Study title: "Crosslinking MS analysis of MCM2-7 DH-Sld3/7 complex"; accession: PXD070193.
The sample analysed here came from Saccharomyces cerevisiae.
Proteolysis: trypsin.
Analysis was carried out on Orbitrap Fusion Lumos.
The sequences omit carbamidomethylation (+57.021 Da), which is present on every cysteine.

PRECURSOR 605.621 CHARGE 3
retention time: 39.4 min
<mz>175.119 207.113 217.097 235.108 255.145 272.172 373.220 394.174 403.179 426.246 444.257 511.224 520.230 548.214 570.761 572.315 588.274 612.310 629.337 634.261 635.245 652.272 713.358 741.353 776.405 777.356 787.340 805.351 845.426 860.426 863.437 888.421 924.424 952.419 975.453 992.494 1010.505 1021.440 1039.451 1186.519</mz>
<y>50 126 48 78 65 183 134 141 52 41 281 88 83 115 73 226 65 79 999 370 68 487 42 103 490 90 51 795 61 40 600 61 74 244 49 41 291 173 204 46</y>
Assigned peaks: [(175.119, "y1+ +R"), (272.172, "y2+ +P"), (373.220, "y3+ +T"), (444.257, "y4+ +A"), (572.315, "y5+ +Q"), (629.337, "y6+ +G"), (776.405, "y7+ +F"), (863.437, "y8+ +S"), (1010.505, "y9+ +F"), (217.097, "b3++ +REM(ox)"), (548.214, "b4+ +D"), (635.245, "b5+ +S"), (805.351, "b6+ +K(ac)"), (403.179, "b6++"), (952.419, "b7+ +F"), (1039.451, "b8+ +S"), (520.230, "b8++"), (1186.519, "b9+ +F"), (255.145, "y2-NH3+"), (426.246, "y4-H2O+"), (612.310, "y6-NH3+"), (845.426, "y8-H2O+"), (992.494, "y9-H2O+"), (741.353, "b6-CH4SO+"), (787.340, "b6-H2O+"), (394.174, "b6-H2O++"), (888.421, "b7-CH4SO+"), (975.453, "b8-CH4SO+"), (1021.440, "b8-H2O+"), (511.224, "b8-H2O++"), (777.356, "a6+"), (924.424, "a7+"), (207.113, "int FS-CO"), (235.108, "int FS")]
Peptide call: REM(ox)DSK(ac)FSFGQATPR
Match confidence: high, 90%
Runners-up: -
Chemical formula: C77H119N23O26S; Theoretical neutral mass: 1813.8417 Da; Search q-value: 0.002; Protein match: DNA replication licensing factor MCM7 (MCM7, P38132); Position in protein: 673-687; Taxon: Saccharomyces cerevisiae; Neutral mass: 1813.841 Da; Order taken from the database: R1-M3